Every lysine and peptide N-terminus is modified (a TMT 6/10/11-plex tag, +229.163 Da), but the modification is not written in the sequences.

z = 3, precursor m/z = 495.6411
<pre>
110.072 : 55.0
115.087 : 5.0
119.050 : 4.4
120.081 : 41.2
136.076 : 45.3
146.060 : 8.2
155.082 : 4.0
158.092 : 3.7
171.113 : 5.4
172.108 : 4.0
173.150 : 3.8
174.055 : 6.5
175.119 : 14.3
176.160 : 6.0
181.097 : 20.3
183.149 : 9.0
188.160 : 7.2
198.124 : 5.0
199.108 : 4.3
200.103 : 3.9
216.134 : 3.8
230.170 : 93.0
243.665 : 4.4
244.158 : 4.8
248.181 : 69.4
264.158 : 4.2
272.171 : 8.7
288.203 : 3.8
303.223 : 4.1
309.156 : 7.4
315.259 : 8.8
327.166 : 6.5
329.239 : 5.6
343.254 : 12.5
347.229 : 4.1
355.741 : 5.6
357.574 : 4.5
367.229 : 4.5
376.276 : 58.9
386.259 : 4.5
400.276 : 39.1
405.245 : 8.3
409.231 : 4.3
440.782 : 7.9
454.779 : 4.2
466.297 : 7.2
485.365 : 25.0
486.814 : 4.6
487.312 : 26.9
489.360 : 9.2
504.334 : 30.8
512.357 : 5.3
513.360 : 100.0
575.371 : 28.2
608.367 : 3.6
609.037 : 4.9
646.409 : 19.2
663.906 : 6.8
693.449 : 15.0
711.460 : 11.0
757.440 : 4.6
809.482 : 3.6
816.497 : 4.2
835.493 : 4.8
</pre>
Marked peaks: 376.276 y1+, 504.334 y2+, 575.371 y3+, 646.409 y4+, 343.254 b1+, 400.276 b2+, 513.360 b3+, 711.460 b5+, 487.312 y2-NH3+, 244.158 y2-NH3++, 757.440 y5-NH3+, 693.449 b5-H2O+, 315.259 a1+, 485.365 a3+, 171.113 internal GI, 172.108 internal QA-CO, 181.097 internal PT-H2O, 199.108 internal PT, 200.103 internal QA, 309.156 internal PTQ-H2O, 327.166 internal PTQ, 230.170 whole tag
Peptide call: IGIPTQAAQK
P(correct): 99%
Competing matches: none found
Elemental formula: C61[13C]8H119N15[15N]2O18 | Calculated mass: 1483.9128 Da | Precursor mass error: -7.6 ppm | Bonds covered: 8 of 9 | Precursor neutral mass: 1483.901 Da

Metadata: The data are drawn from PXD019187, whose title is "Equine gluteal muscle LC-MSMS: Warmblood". Biological source: Equus caballus. Conditions of this sample: strain: Warmblood; material: gluteus medius muscle; mixed groups: myofibrillar myopathy and control horses in one TMT10 set; extract: RIPA buffer protein extract, tryptic peptides. Enzymatic digestion was performed using trypsin. Tandem mass spectra were obtained on Q Exactive HF.